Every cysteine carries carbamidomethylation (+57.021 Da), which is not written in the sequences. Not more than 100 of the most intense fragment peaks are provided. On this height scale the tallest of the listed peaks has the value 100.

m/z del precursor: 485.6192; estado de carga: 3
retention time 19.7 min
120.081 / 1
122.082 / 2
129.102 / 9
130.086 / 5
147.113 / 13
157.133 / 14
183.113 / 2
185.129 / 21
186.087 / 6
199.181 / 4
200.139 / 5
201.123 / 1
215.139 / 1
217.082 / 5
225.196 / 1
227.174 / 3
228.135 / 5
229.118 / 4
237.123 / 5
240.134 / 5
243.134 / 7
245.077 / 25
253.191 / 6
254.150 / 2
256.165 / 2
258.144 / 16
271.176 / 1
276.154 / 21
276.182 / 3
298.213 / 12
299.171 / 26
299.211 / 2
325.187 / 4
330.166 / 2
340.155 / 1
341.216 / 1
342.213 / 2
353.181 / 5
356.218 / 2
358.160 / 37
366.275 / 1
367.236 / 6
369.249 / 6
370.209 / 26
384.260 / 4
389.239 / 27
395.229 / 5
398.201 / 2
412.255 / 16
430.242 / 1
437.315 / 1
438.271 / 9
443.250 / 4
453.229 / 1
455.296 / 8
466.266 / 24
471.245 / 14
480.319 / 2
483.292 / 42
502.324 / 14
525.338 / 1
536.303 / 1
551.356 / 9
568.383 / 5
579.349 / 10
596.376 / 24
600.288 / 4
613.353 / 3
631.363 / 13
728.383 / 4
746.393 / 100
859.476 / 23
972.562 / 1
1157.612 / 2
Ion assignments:
y1+ +K: 147.11
y2+ +E: 276.15
y3+ +I: 389.24
y4+ +I: 502.32
y5+ +E: 631.36
y6+ +D: 746.39
y7+ +I: 859.48
y7++: 430.24
y8+ +I: 972.56
b2+ +IA: 185.13
b3+ +I: 298.21
b4+ +A: 369.25
b5+ +N: 483.29
b6+ +I: 596.38
y1-H2O+: 129.10
y1-NH3+: 130.09
y2-H2O+: 258.14
y5-H2O+: 613.35
y6-H2O+: 728.38
b5-NH3+: 466.27
b6-NH3+: 579.35
a2+: 157.13
a5+: 455.30
a6+: 568.38
internal-AN: 186.09
internal-II-CO: 199.18
internal-NI-CO: 200.14
internal-ID-CO: 201.12
internal-EI-CO: 215.14
internal-DE-CO: 217.08
internal-II: 227.17
internal-NI: 228.14
internal-ID: 229.12
internal-EI: 243.13
internal-DE: 245.08
internal-AIA: 256.17
internal-IAN: 299.17
internal-NII: 341.22
internal-EII: 356.22
internal-IDE: 358.16
internal-AIAN: 370.21
internal-IANI: 412.26
internal-IIDE: 471.25
Assignment: IAIANIIDEIIEK 0.99
Formula: C66H115N15O21; Calculated monoisotopic mass: 1453.8392 Da; Mass error: -2.4 ppm; Neutral mass: 1453.836 Da; Order taken from the database: I1-A2

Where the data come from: Sample from Homo sapiens. Digestion of the proteins employed trypsin. The fragments were produced by HCD.